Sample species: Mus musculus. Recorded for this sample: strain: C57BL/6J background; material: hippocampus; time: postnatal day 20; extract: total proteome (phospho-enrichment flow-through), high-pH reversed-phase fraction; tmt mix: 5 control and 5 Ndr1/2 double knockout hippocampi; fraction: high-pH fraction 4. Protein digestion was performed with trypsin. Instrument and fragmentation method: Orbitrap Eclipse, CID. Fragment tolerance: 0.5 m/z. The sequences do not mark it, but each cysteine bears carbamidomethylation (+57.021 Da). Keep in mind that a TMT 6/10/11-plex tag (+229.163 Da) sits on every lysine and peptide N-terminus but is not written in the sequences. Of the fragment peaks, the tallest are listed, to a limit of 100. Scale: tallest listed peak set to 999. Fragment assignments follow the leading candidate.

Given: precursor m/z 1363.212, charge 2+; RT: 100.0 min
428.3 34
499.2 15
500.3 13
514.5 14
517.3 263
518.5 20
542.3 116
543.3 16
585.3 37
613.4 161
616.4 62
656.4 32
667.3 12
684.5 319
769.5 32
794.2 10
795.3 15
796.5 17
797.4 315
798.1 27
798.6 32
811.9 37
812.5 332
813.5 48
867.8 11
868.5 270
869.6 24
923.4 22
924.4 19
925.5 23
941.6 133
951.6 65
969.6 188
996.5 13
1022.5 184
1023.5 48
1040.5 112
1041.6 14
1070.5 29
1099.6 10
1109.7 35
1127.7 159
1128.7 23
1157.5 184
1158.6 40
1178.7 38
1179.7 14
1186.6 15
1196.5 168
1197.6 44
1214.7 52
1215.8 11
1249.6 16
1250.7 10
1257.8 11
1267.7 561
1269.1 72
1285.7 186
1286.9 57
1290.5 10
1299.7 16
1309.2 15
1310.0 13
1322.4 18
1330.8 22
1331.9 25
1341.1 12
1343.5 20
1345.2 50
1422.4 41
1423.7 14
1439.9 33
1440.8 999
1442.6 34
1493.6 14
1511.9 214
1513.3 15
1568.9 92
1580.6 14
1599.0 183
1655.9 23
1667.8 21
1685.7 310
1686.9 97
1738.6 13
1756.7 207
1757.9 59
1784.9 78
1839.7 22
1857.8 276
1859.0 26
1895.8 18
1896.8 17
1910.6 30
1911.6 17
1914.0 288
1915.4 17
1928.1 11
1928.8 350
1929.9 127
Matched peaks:
| m/z | ion |
|---|---|
| 428.3 | b2 |
| 517.3 | y5 |
| 518.5 | y5 13C |
| 542.3 | b3 |
| 543.3 | b3 13C |
| 585.3 | a4 |
| 613.4 | b4 |
| 616.4 | y6 |
| 656.4 | a5 |
| 684.5 | b5 |
| 769.5 | a6 |
| 797.4 | b6 |
| 812.5 | y8 |
| 813.5 | y8 13C |
| 868.5 | b7 |
| 869.6 | b7 13C |
| 923.4 | y9-H2O |
| 941.6 | y9 or a8 |
| 951.6 | b8-H2O |
| 969.6 | b8 |
| 1022.5 | b9-H2O |
| 1040.5 | b9 |
| 1041.6 | b9 13C |
| 1070.5 | y10 |
| 1109.7 | b10-H2O |
| 1127.7 | b10 |
| 1128.7 | b10 13C |
| 1157.5 | y11 |
| 1158.6 | y11 13C |
| 1196.5 | b11-H2O |
| 1214.7 | b11 |
| 1215.8 | b11 13C |
| 1267.7 | b12-H2O |
| 1285.7 | b12 |
| 1286.9 | b12 13C |
| 1343.5 | y13 |
| 1439.9 | b14 |
| 1440.8 | y14 |
| 1511.9 | y15 |
| 1568.9 | b15 |
| 1599.0 | y16 |
| 1655.9 | b16 |
| 1667.8 | y17-H2O |
| 1685.7 | y17 |
| 1686.9 | y17 13C |
| 1756.7 | y18 |
| 1757.9 | y18 13C |
| 1784.9 | b17 |
| 1857.8 | y19 |
| 1859.0 | y19 13C |
| 1914.0 | b18 |
| 1928.8 | y20 |
| 1929.9 | y20 13C |
ID: VVNAAIATASSAPGESEEPVVPSASR (99%)
PTMs: only the fixed ones; Elemental formula: C113[13C]4H194N31[15N]O42; Calculated monoisotopic mass: 2724.4133 Da; Intensity explained: 89%; Bond coverage: 19 of 25; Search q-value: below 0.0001